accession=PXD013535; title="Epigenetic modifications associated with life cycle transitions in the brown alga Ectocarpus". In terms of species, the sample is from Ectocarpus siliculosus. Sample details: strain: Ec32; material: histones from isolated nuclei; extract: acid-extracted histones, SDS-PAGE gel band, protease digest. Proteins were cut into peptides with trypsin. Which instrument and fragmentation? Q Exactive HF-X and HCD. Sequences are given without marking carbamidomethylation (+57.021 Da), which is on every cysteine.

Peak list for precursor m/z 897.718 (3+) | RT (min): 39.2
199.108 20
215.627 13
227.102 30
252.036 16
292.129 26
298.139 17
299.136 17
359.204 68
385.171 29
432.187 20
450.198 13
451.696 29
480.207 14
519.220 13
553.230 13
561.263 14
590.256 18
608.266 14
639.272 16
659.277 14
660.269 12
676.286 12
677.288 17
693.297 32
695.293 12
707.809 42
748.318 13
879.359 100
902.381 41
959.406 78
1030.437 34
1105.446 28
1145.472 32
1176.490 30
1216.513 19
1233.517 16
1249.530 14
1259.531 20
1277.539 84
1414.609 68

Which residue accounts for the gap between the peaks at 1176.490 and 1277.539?
The distance between the peaks is 101.049, which fits the residue mass of threonine (T), 101.048.

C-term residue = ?
Arginine (R).

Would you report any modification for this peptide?
Affirmative: deamidation on N7.

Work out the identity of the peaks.
199.108 int TP; 227.102 int EP; 298.139 int PEA; 359.204 y(3); 385.171 int PTAD; 451.696 y(8)^2+; 480.207 y(9)^2+; 553.230 b(11)^2+; 561.263 y(5); 639.272 b(13)^2+; 659.277 y(13)^2+; 676.286 y(6); 693.297 b(7); 707.809 y(14)^2+; 879.359 b(9); 902.381 y(8); 959.406 y(9); 1030.437 y(10); 1105.446 b(11); 1145.472 y(11); 1176.490 b(12); 1216.513 y(12); 1259.531 b(13)-18; 1277.539 b(13); 1414.609 y(14)

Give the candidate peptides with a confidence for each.
RGSGYGN[+0.9840]GEPEATPTADAGPEDSDPSR - 90%

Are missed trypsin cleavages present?
1 found, after R1.

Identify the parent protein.
peptidylprolyl isomerase (Esi_0058_0100, D7G4V1), residues 107 to 133.